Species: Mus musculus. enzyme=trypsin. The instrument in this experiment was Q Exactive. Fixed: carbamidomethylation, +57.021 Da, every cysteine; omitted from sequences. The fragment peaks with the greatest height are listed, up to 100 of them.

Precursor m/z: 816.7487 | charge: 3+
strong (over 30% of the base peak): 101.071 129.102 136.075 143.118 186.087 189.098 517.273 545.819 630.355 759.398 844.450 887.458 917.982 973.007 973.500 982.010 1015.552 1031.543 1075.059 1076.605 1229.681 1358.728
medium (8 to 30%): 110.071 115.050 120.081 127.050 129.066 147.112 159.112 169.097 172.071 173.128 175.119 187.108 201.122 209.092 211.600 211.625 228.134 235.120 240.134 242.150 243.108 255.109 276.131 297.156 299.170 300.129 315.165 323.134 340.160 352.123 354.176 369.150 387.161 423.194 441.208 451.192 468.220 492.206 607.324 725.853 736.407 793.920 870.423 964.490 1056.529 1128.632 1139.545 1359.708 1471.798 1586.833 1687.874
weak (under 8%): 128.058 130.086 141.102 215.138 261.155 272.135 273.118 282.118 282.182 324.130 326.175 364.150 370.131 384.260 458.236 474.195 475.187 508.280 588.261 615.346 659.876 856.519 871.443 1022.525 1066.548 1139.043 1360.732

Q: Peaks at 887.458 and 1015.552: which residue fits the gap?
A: The step is 128.094; lysine (K) has residue mass 128.095 and matches it.

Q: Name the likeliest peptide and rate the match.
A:
- GGGQSVQFTDIETLKQELPTGSR - 99%

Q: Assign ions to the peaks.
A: 175.119 y1; 517.273 y5; 630.355 y6; 759.398 y7; 887.458 y8; 1015.552 y9; 508.280 y9^2; 1128.632 y10; 1229.681 y11; 615.346 y11^2; 1358.728 y12; 1471.798 y13; 736.407 y13^2; 1586.833 y14; 793.920 y14^2; 1687.874 y15; 844.450 y15^2; 917.982 y16^2; 982.010 y17^2; 1031.543 y18^2; 1075.059 y19^2; 115.050 b2; 172.071 b3; 300.129 b4; 387.161 b5; 870.423 y8-NH3; 973.007 y17-H2O^2; 973.500 y17-NH3^2; 1066.548 y19-NH3^2; 282.118 b4-H2O; 369.150 b5-H2O; 370.131 b5-NH3; 468.220 b6-H2O; 1056.529 b20-H2O^2; 272.135 a4; 159.112 internal SV-CO; 169.097 internal SV-H2O; 186.087 internal GQ; 187.108 internal SV; 215.138 internal TL; 228.134 internal VQ; 243.108 internal GGQ; 255.109 internal GQS-H2O; 273.118 internal GQS; 276.131 internal QF; 297.156 internal QSV-H2O; 315.165 internal QSV; 364.150 internal FTD; 492.206 internal QFTD; 101.071 immonium Q; 120.081 immonium F